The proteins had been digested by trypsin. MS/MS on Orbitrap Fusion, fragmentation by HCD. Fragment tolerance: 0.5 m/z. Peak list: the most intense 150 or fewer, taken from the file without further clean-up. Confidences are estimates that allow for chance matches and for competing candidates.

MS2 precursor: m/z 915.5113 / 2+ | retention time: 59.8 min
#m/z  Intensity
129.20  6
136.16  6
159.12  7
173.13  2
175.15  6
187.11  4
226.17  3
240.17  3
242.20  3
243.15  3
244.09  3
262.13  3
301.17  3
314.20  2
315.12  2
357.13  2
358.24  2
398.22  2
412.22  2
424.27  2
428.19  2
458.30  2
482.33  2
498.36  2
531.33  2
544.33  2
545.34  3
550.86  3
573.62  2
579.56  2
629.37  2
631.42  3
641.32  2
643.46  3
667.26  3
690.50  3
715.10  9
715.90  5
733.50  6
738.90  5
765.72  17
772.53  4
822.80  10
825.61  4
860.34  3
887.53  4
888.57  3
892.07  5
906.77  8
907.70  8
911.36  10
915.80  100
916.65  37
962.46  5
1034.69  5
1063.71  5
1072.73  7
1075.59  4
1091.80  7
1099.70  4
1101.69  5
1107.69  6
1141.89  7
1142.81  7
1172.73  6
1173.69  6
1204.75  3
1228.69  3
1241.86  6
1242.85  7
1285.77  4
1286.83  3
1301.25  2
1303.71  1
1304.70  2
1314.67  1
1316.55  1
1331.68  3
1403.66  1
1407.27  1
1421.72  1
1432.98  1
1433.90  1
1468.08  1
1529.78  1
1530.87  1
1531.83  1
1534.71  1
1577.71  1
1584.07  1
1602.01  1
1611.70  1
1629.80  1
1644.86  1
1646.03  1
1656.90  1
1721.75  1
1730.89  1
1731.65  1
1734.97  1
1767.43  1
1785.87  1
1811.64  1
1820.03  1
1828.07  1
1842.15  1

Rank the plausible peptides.
SVNPFLADVDKLKLDR
Estimated confidence: high

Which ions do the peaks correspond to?
y1 (175.15), y4 (531.33), y6 (772.53), y7 (887.53), y9 (1101.69), y10 (1172.73), y11 (1285.77), y11²⁺ (643.46), y12 (1432.98), y13 (1529.78), y13²⁺ (765.72), y14²⁺ (822.80), b2 (187.11), b3 (301.17), b4 (398.22), b5 (545.34), b6-NH3 (641.32), a2 (159.12), precursor-H2O²⁺ (906.77), y10 isotope (1173.69), y11 isotope (1286.83), y12 isotope (1433.90)